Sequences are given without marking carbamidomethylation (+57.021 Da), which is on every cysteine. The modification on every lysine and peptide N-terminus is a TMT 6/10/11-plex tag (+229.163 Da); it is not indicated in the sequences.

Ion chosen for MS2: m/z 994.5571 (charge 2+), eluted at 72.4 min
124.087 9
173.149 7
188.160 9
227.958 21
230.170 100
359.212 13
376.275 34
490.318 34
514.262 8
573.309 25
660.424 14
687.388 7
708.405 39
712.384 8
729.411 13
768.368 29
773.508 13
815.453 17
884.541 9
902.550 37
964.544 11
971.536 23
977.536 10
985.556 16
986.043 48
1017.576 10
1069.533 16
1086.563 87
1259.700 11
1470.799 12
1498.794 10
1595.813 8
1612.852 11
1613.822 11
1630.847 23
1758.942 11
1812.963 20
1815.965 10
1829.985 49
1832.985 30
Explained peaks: y1+ at 376.28 | y2+ at 490.32 | y4+ at 660.42 | y5+ at 773.51 | y6+ at 902.55 | y7+ at 1017.58 | y9+ at 1259.70 | y10++ at 708.41 | y12++ at 815.45 | b1+ at 359.21 | b3+ at 573.31 | b4+ at 729.41 | b6+ at 971.54 | b7+ at 1086.56 | b11+ at 1498.79 | y6-H2O+ at 884.54 | b4-NH3+ at 712.38 | b7-NH3+ at 1069.53 | b12-NH3+ at 1595.81 | a11+ at 1470.80 | precursor-H2O++ at 985.56 | precursor-NH3++ at 986.04 | int(DRLE) at 514.26 | tag ion at 230.17
ID: EVDRLEDELGINK (confidence 99%)
Calculated mass: 1987.0992 Da
Mass error: +0.2 ppm
Intensity explained: 69%
Cleavages seen: 9 of 12
Protein: Isoform Embryonic of Tropomyosin-2 (Tm2, P09491-2)
Organism: Drosophila melanogaster
Observed mass: 1987.100 Da

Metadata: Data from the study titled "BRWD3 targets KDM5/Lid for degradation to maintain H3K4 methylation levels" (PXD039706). Sample source (organism): Drosophila melanogaster. Conditions of this sample: material: embryos; time: 18-24 h after egg laying; extract: anti-HA immunoprecipitation; mixed conditions: BRWD3-HA IP and Oregon-R control IP, 3 replicates each. Enzyme used for proteolysis: trypsin. Instrument = Orbitrap Fusion; fragmentation = HCD.